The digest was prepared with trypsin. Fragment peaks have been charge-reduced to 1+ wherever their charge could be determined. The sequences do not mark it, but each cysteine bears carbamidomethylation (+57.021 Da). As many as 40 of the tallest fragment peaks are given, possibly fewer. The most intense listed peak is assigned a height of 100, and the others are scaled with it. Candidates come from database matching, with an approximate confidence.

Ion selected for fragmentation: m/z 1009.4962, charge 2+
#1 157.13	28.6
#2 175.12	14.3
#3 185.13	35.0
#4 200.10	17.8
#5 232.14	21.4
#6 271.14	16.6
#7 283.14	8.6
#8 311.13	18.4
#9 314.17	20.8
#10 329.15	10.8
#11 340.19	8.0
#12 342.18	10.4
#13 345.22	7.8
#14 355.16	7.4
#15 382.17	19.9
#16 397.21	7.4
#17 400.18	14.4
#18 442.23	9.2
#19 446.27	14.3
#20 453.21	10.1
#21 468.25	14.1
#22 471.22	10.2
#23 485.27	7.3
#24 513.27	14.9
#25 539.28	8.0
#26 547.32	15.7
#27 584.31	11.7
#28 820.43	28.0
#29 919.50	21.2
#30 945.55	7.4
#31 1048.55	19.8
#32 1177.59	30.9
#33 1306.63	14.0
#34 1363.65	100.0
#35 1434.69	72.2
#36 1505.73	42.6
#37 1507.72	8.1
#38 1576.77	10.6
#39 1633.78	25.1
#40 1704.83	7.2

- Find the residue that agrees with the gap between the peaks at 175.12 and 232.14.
  Delta = 57.02; match: glycine (G) (residue mass 57.02).

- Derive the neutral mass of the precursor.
  2016.978 Da, calculated as (m/z − 1.00728) × 2.

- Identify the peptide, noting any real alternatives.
  ALEAGAAAGEEEVCLTTLGR - 99%

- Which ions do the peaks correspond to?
  157.13 a2 | 175.12 y1 | 185.13 b2 | 200.10 int AGA | 232.14 y2 | 271.14 int AGAA | 314.17 b3 | 329.15 int EAGA | 345.22 y3 | 442.23 b5 | 446.27 y4 | 485.27 a6 | 513.27 b6 | 547.32 y5 | 584.31 b7 | 820.43 y7 | 919.50 y8 | 1048.55 y9 | 1177.59 y10 | 1306.63 y11 | 1363.65 y12 | 1434.69 y13 | 1505.73 y14 | 1576.77 y15 | 1633.78 y16 | 1704.83 y17

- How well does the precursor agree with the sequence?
  The m/z calculates to 1009.4966, so the error is -0.4 ppm.

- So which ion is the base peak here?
  Peak at m/z 1363.65, assigned y12: the last 12 residues (GEEEVCLTTLGR), charge 1+.

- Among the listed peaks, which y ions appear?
  y1, y2, y3, y4, y5, y7, y8, y9, y10, y11, y12, y13, y14, y15, y16 and y17.

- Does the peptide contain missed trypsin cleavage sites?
  None.